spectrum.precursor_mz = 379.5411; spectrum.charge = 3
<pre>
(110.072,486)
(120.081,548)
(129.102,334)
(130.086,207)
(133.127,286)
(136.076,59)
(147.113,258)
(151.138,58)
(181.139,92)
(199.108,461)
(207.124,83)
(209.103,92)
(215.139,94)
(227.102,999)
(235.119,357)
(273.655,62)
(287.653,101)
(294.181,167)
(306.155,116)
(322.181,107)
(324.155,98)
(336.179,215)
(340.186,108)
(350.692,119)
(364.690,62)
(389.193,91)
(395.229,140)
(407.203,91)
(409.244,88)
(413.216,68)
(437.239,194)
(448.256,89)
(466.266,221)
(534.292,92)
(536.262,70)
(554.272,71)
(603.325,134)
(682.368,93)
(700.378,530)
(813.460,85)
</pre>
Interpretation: PPEIPHATFK (confidence 98%)
Theoretical neutral mass: 1135.6026 Da
Intensity explained: 86%
Bonds covered: 7 of 9
Species: Homo sapiens
Precursor neutral mass: 1135.601 Da
Order taken from the database: P1-E3
Peaks accounted for: 110.072 = immonium H, 120.081 = immonium F, 129.102 = y1-H2O, 130.086 = y1-NH3, 147.113 = y1, 199.108 = int(PE-CO), 207.124 = int(PH-CO), 209.103 = int(HA), 227.102 = int(PE), 235.119 = int(PH), 294.181 = y2, 306.155 = int(PHA), 324.155 = b3, 336.179 = b6(2+), 340.186 = int(PEI), 350.692 = y6(2+), 395.229 = y3, 407.203 = int(PHAT), 409.244 = a4, 413.216 = b8-H2O(2+), 437.239 = b4, 448.256 = y4-H2O, 466.266 = y4, 534.292 = b5, 554.272 = int(PHATF), 603.325 = y5, 682.368 = y6-H2O, 700.378 = y6, 813.460 = y7

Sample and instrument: Origin (species): Homo sapiens. The study maps site-specific nuclear protein phosphorylation in resting T lymphocytes and in T lymphocytes stimulated with IL-2 for five minutes. SILAC labelling mixes both states in every run, and phosphopeptides were enriched with TiO2. The experiment was done in three biological replicates, each fractionated into several runs. SILAC-labelled resting and IL-2-stimulated (5 min) T lymphocytes were mixed, nuclei isolated, proteins digested, phosphopeptides enriched with TiO2 beads and fractionated; LC-MS/MS on a Q Exactive. Conditions of this sample: material: T lymphocyte nuclei; extract: TiO2 phosphopeptide enrichment; silac mix: resting vs IL-2 stimulated 5 min. Fragment ions were generated by HCD.